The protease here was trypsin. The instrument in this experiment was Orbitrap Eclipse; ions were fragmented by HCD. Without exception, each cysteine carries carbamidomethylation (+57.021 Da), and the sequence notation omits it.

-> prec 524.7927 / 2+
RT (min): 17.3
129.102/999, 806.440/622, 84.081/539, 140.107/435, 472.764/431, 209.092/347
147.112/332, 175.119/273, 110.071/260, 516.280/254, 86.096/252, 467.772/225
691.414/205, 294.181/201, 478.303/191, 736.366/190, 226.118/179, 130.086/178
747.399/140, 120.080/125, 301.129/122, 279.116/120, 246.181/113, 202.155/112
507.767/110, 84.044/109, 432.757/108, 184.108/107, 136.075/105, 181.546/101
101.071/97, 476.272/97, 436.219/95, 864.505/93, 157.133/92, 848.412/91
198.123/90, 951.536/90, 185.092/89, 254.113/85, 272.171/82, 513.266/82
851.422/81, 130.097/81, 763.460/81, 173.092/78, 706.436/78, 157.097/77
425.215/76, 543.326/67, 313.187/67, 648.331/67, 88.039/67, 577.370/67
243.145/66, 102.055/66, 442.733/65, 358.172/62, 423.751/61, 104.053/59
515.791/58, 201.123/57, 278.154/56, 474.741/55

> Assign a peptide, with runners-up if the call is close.
NKDNVK(+56.03)FK
Assignment confidence: 0.90

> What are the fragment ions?
- y1, 147.112
- y2, 294.181
- y3, 478.303
- y4, 577.370
- y5, 691.414
- y6, 806.440
- y7(2+), 467.772
- b2, 243.145
- b3, 358.172
- y1-18, 129.102
- y1-17, 130.086
- b2-17, 226.118
- b7-18(2+), 442.733
- precursor-18(2+), 515.791
- precursor-17(2+), 516.280
- DNVK(+56.03) internal, 513.266
- immonium K-17, 84.081
- immonium D, 88.039
- immonium F, 120.080

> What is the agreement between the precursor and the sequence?
Expected m/z 524.7929; deviation -0.4 ppm.